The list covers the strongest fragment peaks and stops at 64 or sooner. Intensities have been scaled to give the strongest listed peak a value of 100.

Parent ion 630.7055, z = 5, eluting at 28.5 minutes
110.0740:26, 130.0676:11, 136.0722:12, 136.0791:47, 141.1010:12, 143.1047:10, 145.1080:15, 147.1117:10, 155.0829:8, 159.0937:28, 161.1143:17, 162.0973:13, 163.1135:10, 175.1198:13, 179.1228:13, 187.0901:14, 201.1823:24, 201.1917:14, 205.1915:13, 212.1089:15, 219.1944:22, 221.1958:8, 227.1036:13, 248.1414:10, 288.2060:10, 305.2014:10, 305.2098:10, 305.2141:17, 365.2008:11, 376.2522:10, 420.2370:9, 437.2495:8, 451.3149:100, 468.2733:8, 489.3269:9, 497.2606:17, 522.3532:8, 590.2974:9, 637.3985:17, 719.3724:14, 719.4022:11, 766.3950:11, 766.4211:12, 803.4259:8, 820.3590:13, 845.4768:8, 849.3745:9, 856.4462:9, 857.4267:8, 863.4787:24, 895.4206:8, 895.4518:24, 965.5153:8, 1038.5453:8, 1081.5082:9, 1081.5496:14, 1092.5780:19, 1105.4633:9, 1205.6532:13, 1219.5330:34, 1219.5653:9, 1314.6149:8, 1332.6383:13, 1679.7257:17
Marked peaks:
451.3149 → y1+ +K[iTRAQ8plex]
637.3985 → y2+ +W
766.4211 → y3+ +E
863.4787 → y4+ +P
857.4267 → y20+++
1219.5330 → b12+
1332.6383 → b13+ +L
849.3745 → b16++ +YDS
845.4768 → y4-H2O+
590.2974 → y7-H2O++
1314.6149 → b13-H2O+
1679.7257 → b16-H2O+
110.0740 → immonium H
136.0722 → immonium Y
159.0937 → immonium W
305.2098 → tag ion
Assignment: IGGTNHSHATQDLYDSIAAGNYPEWK[iTRAQ8plex]
Confidence: highly likely
Calculated mass: 3148.5157 Da
Precursor mass error: -7.8 ppm
Backbone bonds with an ion: 8 of 25
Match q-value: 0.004
Organism: Arachis hypogaea
Observed mass: 3148.491 Da

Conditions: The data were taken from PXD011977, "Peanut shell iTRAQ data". organism=Arachis hypogaea. The sample: run type: fraction series; material: shell; extract: high-pH reversed-phase peptide fraction; itraq channels: mixed treatment conditions. Protease used: trypsin. MS/MS acquired on TripleTOF 5600.